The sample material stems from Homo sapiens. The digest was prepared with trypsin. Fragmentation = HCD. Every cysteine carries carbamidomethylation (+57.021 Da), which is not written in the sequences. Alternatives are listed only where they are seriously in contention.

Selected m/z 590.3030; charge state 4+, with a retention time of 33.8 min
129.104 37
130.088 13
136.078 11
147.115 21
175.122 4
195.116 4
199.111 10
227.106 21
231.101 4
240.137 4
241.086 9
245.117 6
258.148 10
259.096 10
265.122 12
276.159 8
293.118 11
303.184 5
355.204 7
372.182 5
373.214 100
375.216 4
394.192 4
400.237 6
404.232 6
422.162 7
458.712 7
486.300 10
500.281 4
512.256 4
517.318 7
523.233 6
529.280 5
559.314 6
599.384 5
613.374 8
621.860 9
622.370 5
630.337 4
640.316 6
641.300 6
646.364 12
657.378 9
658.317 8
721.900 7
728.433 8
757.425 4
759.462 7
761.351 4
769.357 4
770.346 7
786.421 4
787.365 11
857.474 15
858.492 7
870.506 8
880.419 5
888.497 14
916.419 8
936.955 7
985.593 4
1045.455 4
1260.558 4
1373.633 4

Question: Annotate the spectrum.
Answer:
y1 +K: 147.115
y2 +E: 276.159
y3 +P: 373.214
y4 +I: 486.300
y5 +L: 599.384
y6 +E: 728.433
y7 +E: 857.474
y11++: 621.860
y12++ +A: 657.378
y13++ +E: 721.900
y14++ +E: 786.421
b3 +KRD: 400.237
b4 +E: 529.280
b5 +E: 658.317
b6 +E: 787.365
b6++: 394.192
b7 +E: 916.419
b7++: 458.712
b8 +E: 1045.455
b8++: 523.233
b11 +ASG: 1260.558
b12 +L: 1373.633
b15++ +KEE: 880.419
b16++ +L: 936.955
y1-H2O: 129.104
y1-NH3: 130.088
y2-H2O: 258.148
y3-H2O: 355.204
b4-NH3: 512.256
b5-H2O: 640.316
b5-NH3: 641.300
b6-H2O: 769.357
b6-NH3: 770.346
PE-CO internal: 199.111
PE internal: 227.106
EE-CO internal: 231.101
EE-H2O internal: 241.086
EE internal: 259.096
EEL internal: 372.182
LKEE internal: 500.281

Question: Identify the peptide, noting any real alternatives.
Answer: KRDEEEEEASGLKEELIPEK (firm, 99%)